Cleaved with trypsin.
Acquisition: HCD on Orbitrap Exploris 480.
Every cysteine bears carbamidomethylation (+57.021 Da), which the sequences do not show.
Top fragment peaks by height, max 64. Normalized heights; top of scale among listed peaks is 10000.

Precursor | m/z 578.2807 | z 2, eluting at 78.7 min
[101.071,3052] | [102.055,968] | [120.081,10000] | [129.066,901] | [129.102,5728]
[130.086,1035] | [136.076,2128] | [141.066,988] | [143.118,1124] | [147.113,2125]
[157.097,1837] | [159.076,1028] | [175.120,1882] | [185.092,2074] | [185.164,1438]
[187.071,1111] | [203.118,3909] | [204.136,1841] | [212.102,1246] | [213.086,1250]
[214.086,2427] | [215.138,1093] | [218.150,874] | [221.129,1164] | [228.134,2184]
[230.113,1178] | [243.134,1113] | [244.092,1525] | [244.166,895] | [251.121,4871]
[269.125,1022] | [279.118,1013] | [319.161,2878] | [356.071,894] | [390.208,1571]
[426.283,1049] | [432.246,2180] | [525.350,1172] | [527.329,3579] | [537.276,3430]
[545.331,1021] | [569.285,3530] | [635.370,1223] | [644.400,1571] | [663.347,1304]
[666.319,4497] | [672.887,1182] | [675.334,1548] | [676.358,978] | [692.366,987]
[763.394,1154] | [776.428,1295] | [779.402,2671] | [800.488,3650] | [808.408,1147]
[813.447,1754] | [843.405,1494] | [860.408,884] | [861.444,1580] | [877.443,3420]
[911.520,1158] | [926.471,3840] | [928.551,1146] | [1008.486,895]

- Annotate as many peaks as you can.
  immonium F = 120.081, y1-18 = 129.102, y1-17 = 130.086, y1 = 147.113, y2 = 204.136, a2 = 251.121, b2 = 279.118, y3 = 319.161, y4 = 432.246, parent-18^2+ = 569.285, y6-17 = 675.334, y6 = 692.366, y7 = 763.394, y8-64 = 813.447, y8-17 = 860.408, y8 = 877.443, y9 = 1008.486

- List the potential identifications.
  FMNAIM[Oxidation]LDGK
Chance of being right: 99%
Likely also present: QTFLEFSQR, charge 2, m/z 578.30; its peaks: y1 = 175.120, b2 = 230.113, y3 = 390.208, y4 = 537.276, y5 = 666.319, y6 = 779.402, y7 = 926.471